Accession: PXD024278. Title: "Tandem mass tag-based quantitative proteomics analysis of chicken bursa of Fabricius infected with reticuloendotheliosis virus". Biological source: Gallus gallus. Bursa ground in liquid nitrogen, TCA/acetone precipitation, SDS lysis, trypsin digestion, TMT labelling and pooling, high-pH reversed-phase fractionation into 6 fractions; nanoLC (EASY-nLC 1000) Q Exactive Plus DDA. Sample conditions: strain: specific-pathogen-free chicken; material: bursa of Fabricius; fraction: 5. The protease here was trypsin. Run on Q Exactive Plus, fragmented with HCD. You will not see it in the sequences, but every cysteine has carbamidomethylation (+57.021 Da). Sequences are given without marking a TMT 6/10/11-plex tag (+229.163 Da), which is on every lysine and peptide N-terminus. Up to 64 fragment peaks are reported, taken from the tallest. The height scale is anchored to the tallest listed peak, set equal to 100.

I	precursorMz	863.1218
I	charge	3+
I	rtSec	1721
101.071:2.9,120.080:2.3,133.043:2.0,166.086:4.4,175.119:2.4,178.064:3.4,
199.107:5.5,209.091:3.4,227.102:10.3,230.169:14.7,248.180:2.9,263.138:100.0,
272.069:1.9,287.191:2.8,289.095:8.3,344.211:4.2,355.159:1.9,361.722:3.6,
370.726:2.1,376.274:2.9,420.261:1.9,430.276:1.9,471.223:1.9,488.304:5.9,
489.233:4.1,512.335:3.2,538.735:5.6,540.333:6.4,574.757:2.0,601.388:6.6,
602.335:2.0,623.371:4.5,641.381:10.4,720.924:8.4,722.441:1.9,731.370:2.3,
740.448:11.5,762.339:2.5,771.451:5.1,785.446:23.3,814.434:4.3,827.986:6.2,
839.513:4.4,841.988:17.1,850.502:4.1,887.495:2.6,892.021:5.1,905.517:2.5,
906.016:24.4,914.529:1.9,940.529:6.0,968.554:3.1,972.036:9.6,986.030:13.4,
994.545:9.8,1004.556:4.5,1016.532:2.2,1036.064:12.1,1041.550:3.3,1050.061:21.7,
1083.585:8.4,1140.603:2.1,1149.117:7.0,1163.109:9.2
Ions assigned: 166.086 y1 | 263.138 y2 | 489.233 y4 | 287.191 b1 | 344.211 b2 | 540.333 b4 | 641.381 b5 | 740.448 b6 | 839.513 b7 | 968.554 b8 | 1083.585 b9 | 720.924 b10^2 | 785.446 b11^2 | 841.988 b12^2 | 906.016 b13^2 | 986.030 b14^2 | 1050.061 b15^2 | 1163.109 b17^2 | 471.223 y4-H2O | 623.371 b5-H2O | 722.441 b6-H2O | 1041.550 b15-NH3^2 | 512.335 a4 | 199.107 internal PE-CO | 209.091 internal PE-H2O | 227.102 internal PE | 289.095 internal QC | 355.159 internal QPE | 602.335 internal EDK | 731.370 internal EDKE | 101.071 immonium Q | 120.080 immonium F | 133.043 immonium C(cam) | 230.169 whole tag
Proposed peptide: GGPVTVVEDKELQCQPEPF
Probability: 99%
Modifications: only the fixed ones
Molecular formula: C109[13C]8H185N25[15N]2O36S
Precursor mass error: +1.2 ppm
Explained intensity: 73%
Bonds covered: 16 of 18
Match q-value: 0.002
Source protein: Methanethiol oxidase (SELENBP1, A0A8V1ABZ5)
Protein positions: 343-361
Species: Gallus gallus
Cleavage: one end was not made by the enzyme
Order not fixed by the main ion series: P3-V4, P16-E17